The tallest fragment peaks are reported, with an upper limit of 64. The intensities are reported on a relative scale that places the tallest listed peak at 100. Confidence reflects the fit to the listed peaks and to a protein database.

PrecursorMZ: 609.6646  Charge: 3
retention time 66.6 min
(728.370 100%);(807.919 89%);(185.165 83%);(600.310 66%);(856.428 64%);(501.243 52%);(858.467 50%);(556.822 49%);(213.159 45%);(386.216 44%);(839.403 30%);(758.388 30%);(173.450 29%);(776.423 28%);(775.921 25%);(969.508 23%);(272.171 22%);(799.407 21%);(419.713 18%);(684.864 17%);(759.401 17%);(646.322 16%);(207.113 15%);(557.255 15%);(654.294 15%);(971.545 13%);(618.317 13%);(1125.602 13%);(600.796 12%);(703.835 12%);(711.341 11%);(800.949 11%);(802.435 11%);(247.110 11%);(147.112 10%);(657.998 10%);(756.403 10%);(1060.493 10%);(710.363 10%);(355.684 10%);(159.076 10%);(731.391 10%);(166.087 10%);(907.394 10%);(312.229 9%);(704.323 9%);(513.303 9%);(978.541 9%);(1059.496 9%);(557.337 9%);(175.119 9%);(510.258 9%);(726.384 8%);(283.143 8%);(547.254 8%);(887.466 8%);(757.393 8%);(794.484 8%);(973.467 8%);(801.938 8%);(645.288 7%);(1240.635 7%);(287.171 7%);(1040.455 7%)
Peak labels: 175.119 -> y1, 272.171 -> y2, 386.216 -> y3, 501.243 -> y4, 600.310 -> y5, 728.370 -> y6, 856.428 -> y7, 969.508 -> y8, 1125.602 -> y10, 1240.635 -> y11, 684.864 -> y12(2+), 758.388 -> y13(2+), 807.919 -> y14(2+), 213.159 -> b2, 312.229 -> b3, 759.401 -> b7, 858.467 -> b8, 710.363 -> y6-H2O, 711.341 -> y6-NH3, 355.684 -> y6-H2O(2+), 839.403 -> y7-NH3, 419.713 -> y7-H2O(2+), 726.384 -> y13-CH4SO(2+), 775.921 -> y14-CH4SO(2+), 799.407 -> y14-NH3(2+), 185.165 -> a2, 247.110 -> int VM[+15.9949], 776.423 -> y14-CH4SO(2+) isotope
Leading candidate: IVVM[+15.9949]KDGVIQQVDNPR
Probability: 99%
Calculated monoisotopic mass: 1825.9720 Da | Precursor error: -0.0 ppm | Matched intensity: 68% | Measured neutral mass: 1825.972 Da

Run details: Recorded for this sample: material: cell lysate; treatment: vehicle (DMSO); time: 4 h. The proteins had been digested by trypsin. For these measurements the instrument was Orbitrap Fusion.